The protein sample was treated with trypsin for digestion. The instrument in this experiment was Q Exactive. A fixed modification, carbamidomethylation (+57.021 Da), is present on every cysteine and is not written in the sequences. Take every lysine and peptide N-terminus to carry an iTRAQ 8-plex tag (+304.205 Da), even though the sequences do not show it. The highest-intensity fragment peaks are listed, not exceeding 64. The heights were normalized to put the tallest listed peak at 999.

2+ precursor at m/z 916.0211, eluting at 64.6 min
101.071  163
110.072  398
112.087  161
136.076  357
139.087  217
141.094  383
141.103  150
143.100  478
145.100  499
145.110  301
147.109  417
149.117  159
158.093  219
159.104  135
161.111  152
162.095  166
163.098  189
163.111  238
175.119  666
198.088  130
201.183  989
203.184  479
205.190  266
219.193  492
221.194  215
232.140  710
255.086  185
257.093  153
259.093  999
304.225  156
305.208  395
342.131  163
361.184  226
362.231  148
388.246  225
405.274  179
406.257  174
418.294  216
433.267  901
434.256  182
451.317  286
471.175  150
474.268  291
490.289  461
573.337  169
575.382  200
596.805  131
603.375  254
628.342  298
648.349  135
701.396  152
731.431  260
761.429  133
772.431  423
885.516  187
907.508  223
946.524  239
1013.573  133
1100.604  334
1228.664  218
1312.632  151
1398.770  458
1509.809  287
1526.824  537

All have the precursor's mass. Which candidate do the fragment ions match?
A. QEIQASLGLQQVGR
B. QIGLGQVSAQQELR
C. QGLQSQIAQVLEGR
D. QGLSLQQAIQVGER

Answer: C

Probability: 0.99
Marked peaks:
- 101.071: Imm-Q
- 112.087: Imm-R-NH3
- 158.093: y1-NH3+
- 175.119: y1+
- 232.140: y2+
- 361.184: y3+
- 405.274: a1+
- 433.267: b1+
- 434.256: y8-H2O++
- 474.268: y4+
- 490.289: b2+
- 573.337: y5+
- 575.382: a3+
- 603.375: b3+
- 701.396: y6+
- 731.431: b4+
- 772.431: y7+
- 885.516: y8+
- 907.508: precursor-NH3++
- 946.524: b6+
- 1013.573: y9+
- 1100.604: y10+
- 1228.664: y11+
- 1398.770: y13+